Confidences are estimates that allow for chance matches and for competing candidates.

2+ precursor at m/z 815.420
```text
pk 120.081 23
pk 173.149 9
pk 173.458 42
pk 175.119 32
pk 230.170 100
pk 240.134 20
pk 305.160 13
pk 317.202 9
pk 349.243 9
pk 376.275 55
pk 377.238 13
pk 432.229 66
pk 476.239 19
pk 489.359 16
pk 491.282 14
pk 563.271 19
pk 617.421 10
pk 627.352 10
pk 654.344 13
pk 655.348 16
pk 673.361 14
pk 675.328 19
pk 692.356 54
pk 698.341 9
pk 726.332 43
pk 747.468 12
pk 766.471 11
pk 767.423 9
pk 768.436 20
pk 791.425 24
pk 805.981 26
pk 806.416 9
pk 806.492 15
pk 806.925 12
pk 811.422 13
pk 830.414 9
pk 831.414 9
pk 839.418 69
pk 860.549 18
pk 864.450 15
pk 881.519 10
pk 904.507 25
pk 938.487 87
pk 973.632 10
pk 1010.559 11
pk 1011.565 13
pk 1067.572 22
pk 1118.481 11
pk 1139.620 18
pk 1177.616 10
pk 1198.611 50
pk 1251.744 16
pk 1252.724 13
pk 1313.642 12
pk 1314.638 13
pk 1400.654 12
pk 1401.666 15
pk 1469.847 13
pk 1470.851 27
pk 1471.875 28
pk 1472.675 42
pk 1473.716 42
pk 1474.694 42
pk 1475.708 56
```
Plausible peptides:
#1 [+229.1629]-SDMYLVPAAMFR (0.99)
Modified residues: a TMT 6/10/11-plex tag on the N-terminus
Explained intensity: 50%
Bonds covered: 8 of 11
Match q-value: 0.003
Precursor neutral mass: 1628.825 Da
Peak labels: imm(F) at 120.08, y1 at 175.12, whole tag at 230.17, PAA internal at 240.13, y2-NH3 at 305.16, b1 at 317.20, b2 at 432.23, b3 at 563.27, y6-NH3 at 675.33, y6 at 692.36, a4 at 698.34, b4 at 726.33, y7 at 791.43, parent-H2O++ at 806.42, parent-H2O++ 13C at 806.93, a5 at 811.42, b5 at 839.42, y8 at 904.51, b6 at 938.49, y9 at 1067.57, b9 at 1177.62, y10 at 1198.61, y11 at 1313.64, y11 13C at 1314.64

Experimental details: The sample was sourced from Homo sapiens. Conditions of this sample: material: sperm from semen; clinical group: normal. The protease here was trypsin. Run on Orbitrap Fusion, fragmented with HCD.